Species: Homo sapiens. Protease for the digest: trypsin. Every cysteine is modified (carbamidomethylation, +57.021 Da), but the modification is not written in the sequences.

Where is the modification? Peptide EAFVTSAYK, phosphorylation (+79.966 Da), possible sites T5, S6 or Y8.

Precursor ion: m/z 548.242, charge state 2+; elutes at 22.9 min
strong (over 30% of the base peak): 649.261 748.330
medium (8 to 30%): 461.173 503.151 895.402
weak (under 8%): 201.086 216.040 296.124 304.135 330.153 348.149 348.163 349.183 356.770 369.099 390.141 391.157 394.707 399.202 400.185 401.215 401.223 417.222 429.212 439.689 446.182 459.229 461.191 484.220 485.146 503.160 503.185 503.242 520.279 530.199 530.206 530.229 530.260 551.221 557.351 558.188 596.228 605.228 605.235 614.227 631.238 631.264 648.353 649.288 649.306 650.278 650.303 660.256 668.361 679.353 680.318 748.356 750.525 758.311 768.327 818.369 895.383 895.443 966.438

Placement on Y8 fits y2 at 390.141 and y3 at 461.173; placement on S6 does not. For y2 at 390.141 and y3 at 461.173, Y8 gives a match and placement on T5 gives none. The site is Y8, and the peptide is written EAFVTSAY[Phospho]K.

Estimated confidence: high, 99%
Fragment assignments: 201.086 = b2 | 216.040 = imm. Y(ph) | 348.149 = b3 | 390.141 = y2 | 429.212 = b4-H2O | 439.689 = y7-NH3++ | 461.173 = y3 | 503.151 = TSAY[Phospho] internal | 530.199 = y4-H2O | 530.260 = b5-H2O | 631.238 = y5-H2O | 649.261 = y5 | 748.330 = y6 | 895.402 = y7 | 966.438 = y8